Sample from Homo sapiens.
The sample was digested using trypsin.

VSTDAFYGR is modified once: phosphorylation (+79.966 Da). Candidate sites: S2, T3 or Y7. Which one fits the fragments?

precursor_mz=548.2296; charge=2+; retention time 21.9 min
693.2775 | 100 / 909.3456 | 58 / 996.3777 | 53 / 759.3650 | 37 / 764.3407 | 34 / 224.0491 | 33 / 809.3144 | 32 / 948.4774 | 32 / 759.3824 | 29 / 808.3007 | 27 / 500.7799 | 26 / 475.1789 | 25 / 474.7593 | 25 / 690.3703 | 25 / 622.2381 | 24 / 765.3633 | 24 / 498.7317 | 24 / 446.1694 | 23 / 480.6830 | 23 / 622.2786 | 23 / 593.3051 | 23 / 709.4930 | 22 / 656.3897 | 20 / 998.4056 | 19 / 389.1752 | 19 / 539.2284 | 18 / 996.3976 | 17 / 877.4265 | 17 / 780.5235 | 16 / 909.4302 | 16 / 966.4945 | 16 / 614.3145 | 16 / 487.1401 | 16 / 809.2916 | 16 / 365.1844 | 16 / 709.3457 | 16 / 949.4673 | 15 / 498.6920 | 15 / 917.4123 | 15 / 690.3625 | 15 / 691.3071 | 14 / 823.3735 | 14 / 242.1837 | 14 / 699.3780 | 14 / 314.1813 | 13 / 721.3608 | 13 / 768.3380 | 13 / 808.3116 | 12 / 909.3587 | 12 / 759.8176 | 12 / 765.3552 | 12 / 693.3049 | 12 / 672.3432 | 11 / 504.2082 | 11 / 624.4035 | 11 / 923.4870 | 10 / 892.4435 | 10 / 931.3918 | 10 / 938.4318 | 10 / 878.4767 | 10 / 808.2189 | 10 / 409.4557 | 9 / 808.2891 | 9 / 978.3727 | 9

Y7 bears the modification, and the peptide is VSTDAFY(+79.97)GR. The modification must be on Y7, not on T3, to fit y4 at 622.2381, y5 at 693.2775 and y6 at 808.3007. The site that agrees with y5 at 693.2775, y6 at 808.3007 and y7 at 909.3456 is Y7 and not S2.

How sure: near certain, 99%
Labelled peaks:
622.2381	y4
693.2775	y5 +A
808.3007	y6 +D
909.3456	y7 +T
996.3777	y8 +S
498.6920	y8(2+)
446.1694	y7-H2O(2+)
978.3727	y8-H2O
539.2284	precursor-H2O(2+)